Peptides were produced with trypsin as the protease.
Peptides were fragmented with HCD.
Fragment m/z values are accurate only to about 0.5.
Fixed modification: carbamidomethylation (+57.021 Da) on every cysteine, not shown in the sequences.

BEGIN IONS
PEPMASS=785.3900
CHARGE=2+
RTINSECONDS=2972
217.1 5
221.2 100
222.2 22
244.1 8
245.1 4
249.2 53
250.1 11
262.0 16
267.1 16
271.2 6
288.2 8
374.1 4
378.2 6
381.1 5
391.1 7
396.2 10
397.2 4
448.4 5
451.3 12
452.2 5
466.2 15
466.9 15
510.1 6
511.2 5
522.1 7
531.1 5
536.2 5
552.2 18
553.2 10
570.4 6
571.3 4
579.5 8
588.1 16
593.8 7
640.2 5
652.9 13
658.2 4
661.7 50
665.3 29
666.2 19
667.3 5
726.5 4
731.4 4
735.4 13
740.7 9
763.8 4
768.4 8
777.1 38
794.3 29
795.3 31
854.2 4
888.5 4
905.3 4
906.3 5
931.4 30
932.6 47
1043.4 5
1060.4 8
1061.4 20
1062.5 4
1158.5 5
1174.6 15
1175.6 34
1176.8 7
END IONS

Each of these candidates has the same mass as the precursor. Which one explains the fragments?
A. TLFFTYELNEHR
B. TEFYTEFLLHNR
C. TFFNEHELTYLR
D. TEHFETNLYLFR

Option C. Matched b and y ions by option: 3 for A, 2 for B, 17 for C and 1 for D.

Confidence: 0.99
Fragment ions: a2 (221.2); b2 (249.2); y2-NH3 (271.2); y2 (288.2); b3-H2O (378.2); b3 (396.2); y3 (451.3); y7^2 (466.2); b4 (510.1); y4 (552.2); y10^2 (661.7); y5 (665.3); y11^2 (735.4); y6 (794.3); b7 (905.3); y7 (931.4); y8-NH3 (1043.4); y8 (1060.4); y9 (1174.6)